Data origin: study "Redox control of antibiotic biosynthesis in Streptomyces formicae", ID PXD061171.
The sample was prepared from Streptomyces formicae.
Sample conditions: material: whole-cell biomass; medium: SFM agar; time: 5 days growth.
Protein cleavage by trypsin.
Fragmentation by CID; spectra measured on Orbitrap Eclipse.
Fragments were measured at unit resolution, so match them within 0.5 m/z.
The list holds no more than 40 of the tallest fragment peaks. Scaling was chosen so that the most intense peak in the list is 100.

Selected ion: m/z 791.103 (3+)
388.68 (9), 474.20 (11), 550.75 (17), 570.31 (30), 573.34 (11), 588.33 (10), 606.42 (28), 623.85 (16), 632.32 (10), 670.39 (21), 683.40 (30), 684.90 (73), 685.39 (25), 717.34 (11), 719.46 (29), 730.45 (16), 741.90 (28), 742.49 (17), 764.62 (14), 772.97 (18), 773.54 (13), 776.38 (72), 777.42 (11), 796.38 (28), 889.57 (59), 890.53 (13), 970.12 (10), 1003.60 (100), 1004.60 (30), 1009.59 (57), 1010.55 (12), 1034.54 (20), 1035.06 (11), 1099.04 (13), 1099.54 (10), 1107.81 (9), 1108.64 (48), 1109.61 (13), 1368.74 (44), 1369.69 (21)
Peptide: (+304.21)-DSVLGINPYVNVILHEER
Estimated confidence: 99%
Alternatives: n/a
Modifications: a TMTpro tag on the N-terminus
Formula: C100[13C]7H172N26[15N]2O32
Explained intensity: 77%
Cleavages seen: 13 of 17
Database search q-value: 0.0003
Source protein: Probable adenylyltransferase/sulfurtransferase MoeZ (KY5_5290, A0A291QFH4)
Observed mass: 2370.287 Da
Residues the ladder does not order: D1-V3, P8-Y9, N11-V12
Peak assignments:
m/z 570.31: y_4
m/z 683.40: y_5
m/z 796.38: y_6
m/z 1009.59: y_8
m/z 1108.64: y_9
m/z 1368.74: y_11
m/z 684.90: y_11^2
m/z 741.90: y_12^2
m/z 606.42: b_3
m/z 719.46: b_4
m/z 776.38: b_5
m/z 889.57: b_6
m/z 1003.60: b_7
m/z 632.32: b_9^2
m/z 970.12: b_15^2
m/z 1034.54: b_16^2
m/z 1099.04: b_17^2
m/z 588.33: b_3-H2O
m/z 777.42: b_5 iso1
m/z 890.53: b_6 iso1
m/z 1004.60: b_7 iso1
m/z 1010.55: y_8 iso1
m/z 1109.61: y_9 iso1
m/z 1369.69: y_11 iso1